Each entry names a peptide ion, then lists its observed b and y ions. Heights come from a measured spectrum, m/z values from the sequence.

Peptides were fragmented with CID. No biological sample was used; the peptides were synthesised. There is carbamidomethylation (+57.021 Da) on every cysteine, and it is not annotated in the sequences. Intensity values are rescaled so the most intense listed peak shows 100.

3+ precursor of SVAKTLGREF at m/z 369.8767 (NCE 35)
187.108	10	b2
361.695	2	y6²⁺
461.261	100	y8²⁺
508.251	2	y4
510.795	2	y9²⁺

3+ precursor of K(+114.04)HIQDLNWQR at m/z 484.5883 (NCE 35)
175.119	6	y1
245.132	7	y3²⁺
302.154	14	y4²⁺
303.178	28	y2
311.177	11	b4²⁺
358.696	10	y5²⁺
368.690	12	b5²⁺
380.204	11	b2
425.233	100	b6²⁺
489.257	51	y3
493.288	7	b3
536.780	13	y8²⁺
575.294	26	b8²⁺
603.300	98	y4
605.310	11	y9²⁺
621.347	10	b4
639.323	15	b9²⁺
716.384	5	y5
736.374	16	b5
831.411	8	y6
849.458	8	b6
963.501	4	b7

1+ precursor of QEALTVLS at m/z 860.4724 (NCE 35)
258.108	2	b2
329.146	11	b3
419.250	2	y4
442.230	12	b4
532.334	4	y5
543.277	15	b5
603.371	4	y6
642.346	91	b6
755.430	100	b7

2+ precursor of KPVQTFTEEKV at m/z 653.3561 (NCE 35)
226.155	4	b2
246.181	10	y2
325.223	6	b3
351.203	2	b6²⁺
375.224	15	y3
376.695	3	y6²⁺
401.727	2	b7²⁺
453.282	5	b4
491.248	2	y8²⁺
504.266	5	y4
530.769	2	b9²⁺
540.782	1	y9²⁺
554.330	7	b5
589.309	21	y10²⁺
594.817	15	b10²⁺
605.314	6	y5
701.398	11	b6
752.383	5	y6
802.446	12	b7
853.430	13	y7
931.488	64	b8
981.489	13	y8
1060.531	100	b9
1080.557	10	y9
1177.610	24	y10
1188.626	3	b10

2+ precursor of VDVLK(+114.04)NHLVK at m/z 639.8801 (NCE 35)
215.103	3	b2
246.181	7	y2
314.171	14	b3
359.265	7	y3
427.255	10	b4
460.751	2	b7²⁺
483.298	24	y7²⁺
496.324	11	y4
517.293	5	b8²⁺
532.832	100	y8²⁺
566.827	7	b9²⁺
590.346	15	y9²⁺
610.367	37	y5
669.393	12	b5
783.436	4	b6
852.505	38	y6
920.495	9	b7
965.589	16	y7
1033.579	16	b8
1064.657	4	y8
1132.647	32	b9

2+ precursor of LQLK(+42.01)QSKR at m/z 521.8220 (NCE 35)
175.119	11	y1
242.150	36	b2
303.214	5	y2
327.203	1	b5²⁺
344.709	3	y5²⁺
355.234	8	b3
390.246	14	y3
401.251	42	y6²⁺
434.766	2	b7²⁺
465.280	26	y7²⁺
518.305	3	y4
525.340	2	b4
653.398	5	b5
688.410	44	y5
740.430	4	b6
801.494	100	y6
868.525	5	b7
929.553	1	y7

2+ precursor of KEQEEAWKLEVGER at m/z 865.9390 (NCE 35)
258.145	8	b2
304.162	3	y2
361.183	27	y3
386.203	7	b3
415.740	2	y7²⁺
460.251	42	y4
508.780	3	y8²⁺
515.246	9	b4
544.298	7	y9²⁺
571.796	18	b9²⁺
589.294	53	y5
608.820	10	y10²⁺
636.317	7	b10²⁺
644.289	13	b5
673.341	12	y11²⁺
685.851	9	b11²⁺
702.378	96	y6
714.362	21	b12²⁺
715.326	36	b6
737.370	43	y12²⁺
778.883	6	b13²⁺
801.892	89	y13²⁺
830.473	100	y7
901.405	31	b7
1016.552	80	y8
1029.500	24	b8
1087.589	74	y9
1142.584	30	b9
1216.632	51	y10
1271.627	27	b10
1345.675	29	y11
1370.695	20	b11
1427.717	4	b12
1473.733	12	y12
1556.759	22	b13
1602.776	3	y13

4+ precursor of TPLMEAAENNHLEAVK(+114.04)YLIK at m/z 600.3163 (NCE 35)
187.144	1	y3²⁺
199.108	10	b2
260.197	16	y2
268.676	2	y4²⁺
312.192	9	b3
359.882	2	y8³⁺
373.281	10	y3
389.745	21	y5²⁺
397.576	3	y9³⁺
439.279	15	y6²⁺
443.232	8	b4
474.797	12	y7²⁺
481.277	7	y11³⁺
519.291	25	y12³⁺
536.344	59	y4
539.319	7	y8²⁺
562.305	19	y13³⁺
572.275	100	b5
585.984	72	y14³⁺
604.772	4	b11²⁺
609.664	7	y15³⁺
621.640	11	b16³⁺
643.312	20	b6
652.678	8	y16³⁺
661.314	15	b12²⁺
664.390	8	y10²⁺
675.995	8	b17³⁺
696.358	35	y17³⁺
713.690	28	b18³⁺
714.349	24	b7
721.412	31	y11²⁺
725.835	25	b13²⁺
734.053	53	y18³⁺
751.384	42	b19³⁺
761.354	60	b14²⁺
766.403	12	y19³⁺
778.482	73	y5
810.888	28	b15²⁺
842.954	30	y13²⁺
843.392	29	b8
877.551	5	y6
878.473	13	y14²⁺
913.992	9	y15²⁺
931.957	6	b16²⁺
948.588	4	y7
957.435	2	b9
978.513	14	y16²⁺
1013.489	3	b17²⁺
1044.033	2	y17²⁺
1070.031	2	b18²⁺
1620.769	1	b15

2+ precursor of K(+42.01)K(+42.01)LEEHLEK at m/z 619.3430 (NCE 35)
276.155	29	y2
341.218	33	b2
389.239	18	y3
425.227	10	b6²⁺
449.237	1	y7²⁺
454.302	25	b3
481.769	6	b7²⁺
526.298	20	y4
534.290	5	y8²⁺
546.290	31	b8²⁺
583.345	14	b4
655.341	18	y5
712.388	8	b5
784.384	35	y6
849.446	20	b6
897.468	100	y7
962.531	26	b7
1067.573	10	y8
1091.573	33	b8

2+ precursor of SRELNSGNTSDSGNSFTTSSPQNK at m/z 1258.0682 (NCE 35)
486.267	22	y4
573.299	8	y5
600.310	6	b5
624.776	1	b12²⁺
660.331	10	y6
687.342	4	b6
744.363	3	b7
761.379	10	y7
829.369	1	y16²⁺
858.406	7	b8
862.427	12	y8
959.454	6	b9
971.922	2	b19²⁺
1009.495	9	y9
1046.486	7	b10
1063.965	4	b21²⁺
1096.527	11	y10
1127.994	3	b22²⁺
1136.502	1	y22²⁺
1161.513	100	b11
1185.016	4	b23²⁺
1210.570	9	y11
1214.552	4	y23²⁺
1248.545	7	b12
1267.591	2	y12
1305.567	4	b13
1354.623	64	y13
1419.609	11	b14
1469.650	4	y14
1506.641	8	b15
1556.682	5	y15
1653.710	17	b16
1657.730	3	y16
1754.758	12	b17
1771.773	2	y17
1828.794	2	y18
1855.805	7	b18
1915.826	4	y19
1942.837	7	b19

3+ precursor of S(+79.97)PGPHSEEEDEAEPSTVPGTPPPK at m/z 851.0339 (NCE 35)
341.218	5	y3
347.200	4	y7²⁺
386.637	2	b7²⁺
396.734	2	y8²⁺
438.271	22	y4
515.679	2	b9²⁺
539.319	42	y5
556.192	1	b5
573.193	4	b10²⁺
596.340	4	y6
603.822	7	y12²⁺
637.714	3	b11²⁺
639.340	2	y13²⁺
643.224	2	b6
673.233	8	b12²⁺
693.393	100	y7
703.862	6	y14²⁺
737.754	27	b13²⁺
761.375	2	y15²⁺
772.266	3	b7
786.280	9	b14²⁺
792.461	15	y8
825.896	3	y16²⁺
829.796	19	b15²⁺
880.320	3	b16²⁺
890.418	1	y17²⁺
893.509	7	y9
901.309	2	b8
929.854	32	b17²⁺
978.381	2	b18²⁺
980.541	6	y10
998.455	1	y19²⁺
1006.891	1	b19²⁺
1030.351	3	b9
1057.415	17	b20²⁺
1066.985	1	y20²⁺
1077.594	50	y11
1105.942	2	b21²⁺
1115.511	3	y21²⁺
1145.378	3	b10
1154.468	1	b22²⁺
1192.548	1	y23²⁺
1202.995	2	b23²⁺
1206.636	4	y12
1274.421	2	b11
1277.674	1	y13
1345.458	5	b12
1474.501	25	b13

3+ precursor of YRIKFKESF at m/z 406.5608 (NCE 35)
166.086	31	y1
217.132	2	b3²⁺
253.118	6	y2
281.179	8	b4²⁺
320.172	23	b2
329.166	15	y5²⁺
354.713	11	b5²⁺
382.161	2	y3
393.213	2	y6²⁺
418.761	11	b6²⁺
433.256	12	b3
449.755	6	y7²⁺
483.282	18	b7²⁺
510.256	16	y4
526.798	100	b8²⁺
561.351	18	b4
657.324	25	y5
708.419	2	b5
836.514	1	b6

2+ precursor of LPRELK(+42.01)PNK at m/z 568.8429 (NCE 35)
261.156	3	y2
358.208	35	y3
367.245	1	b3
390.242	3	b6²⁺
438.769	1	b7²⁺
463.775	4	y7²⁺
495.790	3	b8²⁺
496.288	6	b4
512.301	9	y8²⁺
528.314	6	y4
609.372	8	b5
641.398	3	y5
770.441	2	y6
779.477	100	b6
876.530	2	b7
926.542	2	y7
990.573	13	b8